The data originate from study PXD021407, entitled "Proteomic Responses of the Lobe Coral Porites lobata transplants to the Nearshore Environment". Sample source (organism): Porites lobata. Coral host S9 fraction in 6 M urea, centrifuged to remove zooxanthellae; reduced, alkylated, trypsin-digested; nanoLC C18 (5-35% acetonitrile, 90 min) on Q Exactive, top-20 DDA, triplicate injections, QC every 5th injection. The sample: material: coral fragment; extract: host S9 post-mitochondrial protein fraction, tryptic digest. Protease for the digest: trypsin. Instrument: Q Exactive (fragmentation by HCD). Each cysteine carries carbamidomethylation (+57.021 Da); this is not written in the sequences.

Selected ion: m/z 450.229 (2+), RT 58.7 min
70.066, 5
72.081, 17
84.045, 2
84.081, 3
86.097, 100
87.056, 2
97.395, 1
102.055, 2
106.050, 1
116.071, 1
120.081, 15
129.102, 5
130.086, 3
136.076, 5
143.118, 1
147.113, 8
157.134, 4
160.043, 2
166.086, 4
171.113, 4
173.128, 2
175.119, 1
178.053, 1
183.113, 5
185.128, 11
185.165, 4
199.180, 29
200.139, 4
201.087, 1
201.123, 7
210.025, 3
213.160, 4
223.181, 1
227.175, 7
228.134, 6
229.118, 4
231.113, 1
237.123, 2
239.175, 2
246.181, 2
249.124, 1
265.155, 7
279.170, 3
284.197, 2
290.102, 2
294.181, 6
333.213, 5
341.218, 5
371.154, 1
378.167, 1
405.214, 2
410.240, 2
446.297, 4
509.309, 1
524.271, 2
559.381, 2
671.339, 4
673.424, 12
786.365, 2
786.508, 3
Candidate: LDFTEFK (very likely)
PTMs: none
Chemical formula: C43H62N8O13
Calculated mass: 898.4436 Da
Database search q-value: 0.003
Neutral mass: 898.443 Da
Residues the ladder does not order: T4-E5
Peak annotations:
  147.113 y1 +K
  294.181 y2 +F
  524.271 y4 +TE
  671.339 y5 +F
  786.365 y6 +D
  229.118 b2 +LD
  129.102 y1-H2O
  130.086 y1-NH3
  405.214 y3-H2O
  201.123 a2
  231.113 FT-H2O internal
  249.124 FT internal
  378.167 FTE internal
  84.045 E-H2O immonium
  84.081 K-NH3 immonium
  86.097 L/I immonium
  102.055 E immonium
  120.081 F immonium